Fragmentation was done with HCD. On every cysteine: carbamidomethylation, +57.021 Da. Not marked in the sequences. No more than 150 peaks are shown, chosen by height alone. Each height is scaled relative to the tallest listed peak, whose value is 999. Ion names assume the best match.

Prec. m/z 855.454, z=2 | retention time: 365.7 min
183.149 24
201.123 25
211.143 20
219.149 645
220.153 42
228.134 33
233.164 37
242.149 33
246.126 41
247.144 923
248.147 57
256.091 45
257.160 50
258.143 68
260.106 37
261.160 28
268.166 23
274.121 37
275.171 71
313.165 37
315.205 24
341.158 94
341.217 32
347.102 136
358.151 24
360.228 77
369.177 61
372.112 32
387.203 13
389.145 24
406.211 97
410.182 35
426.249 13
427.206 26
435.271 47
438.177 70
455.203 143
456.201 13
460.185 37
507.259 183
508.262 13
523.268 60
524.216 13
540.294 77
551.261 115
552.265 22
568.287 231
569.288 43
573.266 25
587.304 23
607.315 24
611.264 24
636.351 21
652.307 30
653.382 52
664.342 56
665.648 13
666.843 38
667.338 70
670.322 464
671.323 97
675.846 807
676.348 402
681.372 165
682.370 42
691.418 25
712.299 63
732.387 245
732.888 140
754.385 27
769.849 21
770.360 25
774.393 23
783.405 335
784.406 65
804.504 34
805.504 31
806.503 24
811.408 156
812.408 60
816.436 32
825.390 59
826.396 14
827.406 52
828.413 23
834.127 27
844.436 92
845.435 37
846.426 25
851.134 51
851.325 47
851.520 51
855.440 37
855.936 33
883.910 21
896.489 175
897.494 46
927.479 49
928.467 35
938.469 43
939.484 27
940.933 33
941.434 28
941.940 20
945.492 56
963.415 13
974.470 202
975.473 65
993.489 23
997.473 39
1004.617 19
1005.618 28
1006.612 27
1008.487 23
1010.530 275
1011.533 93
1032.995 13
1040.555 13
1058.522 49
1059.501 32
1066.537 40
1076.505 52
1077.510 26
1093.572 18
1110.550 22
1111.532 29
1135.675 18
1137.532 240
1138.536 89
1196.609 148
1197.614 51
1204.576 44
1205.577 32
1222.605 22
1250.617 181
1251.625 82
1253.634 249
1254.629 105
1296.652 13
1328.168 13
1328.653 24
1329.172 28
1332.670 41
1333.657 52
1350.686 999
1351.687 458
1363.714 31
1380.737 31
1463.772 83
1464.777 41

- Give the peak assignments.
  1350.686	y11
247.144	b2
675.846	y11^2
219.149	a2
670.322	y5
1351.687	y11 M+1
676.348	y11^2 M+1
783.405	y6
1010.530	y8
1253.634	y10
732.387	y12^2
568.287	int. PGWNL
507.259	y4
896.489	y7
681.372	int. PGWNLI
1196.609	y9
455.203	int. PGWN
732.888	y12^2 M+1
1254.629	y10 M+1
671.323	y5 M+1
406.211	y3
341.158	int. PGW
1011.533	y8 M+1
1463.772	y12
360.228	b3
275.171	y2
667.338	y11-17^2
258.143	y2-17
784.406	y6 M+1
248.147	b2 M+1
1333.657	y11-17
1197.614	y9 M+1
257.160	y2-18
897.494	y7 M+1
569.288	int. PGWNL M+1
220.153	a2 M+1
682.370	int. PGWNLI M+1
1464.777	y12 M+1
1332.670	y11-18
666.843	y11-18^2
260.106	int. MQ
233.164	int. FL-28
228.134	int. NL
341.217	int. NLI
652.307	y5-18
261.160	int. FL
183.149	int. LP-28
358.151	int. GWN
268.166	int. LPG
211.143	int. LP
508.262	y4 M+1
524.216	int. YTMQ

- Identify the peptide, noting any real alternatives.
  VFLPGWNLIYTMQK
Estimated confidence: 0.99
Also possible: -

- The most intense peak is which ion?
  Peak at m/z 1350.686, assigned y11: the last 11 residues (PGWNLIYTMQK), charge 1+.

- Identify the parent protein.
  ATP-dependent RNA helicase A (DHX9, Q08211), residues 655 to 668.